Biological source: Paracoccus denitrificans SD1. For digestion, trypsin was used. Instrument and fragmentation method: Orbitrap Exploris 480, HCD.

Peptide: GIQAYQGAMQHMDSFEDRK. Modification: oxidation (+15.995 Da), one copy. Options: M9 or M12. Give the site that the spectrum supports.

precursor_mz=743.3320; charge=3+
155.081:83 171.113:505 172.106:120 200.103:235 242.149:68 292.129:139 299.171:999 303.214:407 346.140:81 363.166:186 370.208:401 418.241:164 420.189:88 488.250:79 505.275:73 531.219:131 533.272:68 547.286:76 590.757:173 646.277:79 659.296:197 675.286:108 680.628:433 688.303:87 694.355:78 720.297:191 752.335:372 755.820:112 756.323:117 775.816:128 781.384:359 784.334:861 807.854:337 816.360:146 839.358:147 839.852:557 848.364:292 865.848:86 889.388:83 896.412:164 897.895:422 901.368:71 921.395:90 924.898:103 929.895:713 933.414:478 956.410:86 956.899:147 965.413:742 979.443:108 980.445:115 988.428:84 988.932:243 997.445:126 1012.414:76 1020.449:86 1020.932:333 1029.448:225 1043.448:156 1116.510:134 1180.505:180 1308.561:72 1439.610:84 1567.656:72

A modification at M12 accounts for y9++ at 590.757, y8+ at 1043.448 and y9+ at 1180.505, whereas one at M9 does not. M12 bears the modification, and the peptide is GIQAYQGAMQHM[Oxidation]DSFEDRK.

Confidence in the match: 99%
Assignments: y2+ = 303.214; y3+ = 418.241; y4+ = 547.286; y5+ = 694.355; y6+ = 781.384; y7+ = 896.412; y8+ = 1043.448; y9+ = 1180.505; y9++ = 590.757; y10+ = 1308.561; y11+ = 1439.610; y12++ = 755.820; y13+ = 1567.656; y13++ = 784.334; y14++ = 848.364; y15++ = 929.895; y16++ = 965.413; y17++ = 1029.448; b2+ = 171.113; b3+ = 299.171; b4+ = 370.208; b5+ = 533.272; y8-CH4SO+ = 979.443; y9-CH4SO+ = 1116.510; y10-NH3++ = 646.277; y13-CH4SO++ = 752.335; y13-NH3++ = 775.816; y14-CH4SO++ = 816.360; y14-H2O++ = 839.358; y14-NH3++ = 839.852; y15-CH4SO++ = 897.895; y16-CH4SO++ = 933.414; y16-H2O++ = 956.410; y16-NH3++ = 956.899; y17-CH4SO++ = 997.445; y17-H2O++ = 1020.449; y17-NH3++ = 1020.932; a5+ = 505.275; QA-CO internal = 172.106; QA internal = 200.103; IQ internal = 242.149; YQ internal = 292.129; QAY internal = 363.166; AYQG internal = 420.189; y12++ isotope = 756.323; y8-CH4SO+ isotope = 980.445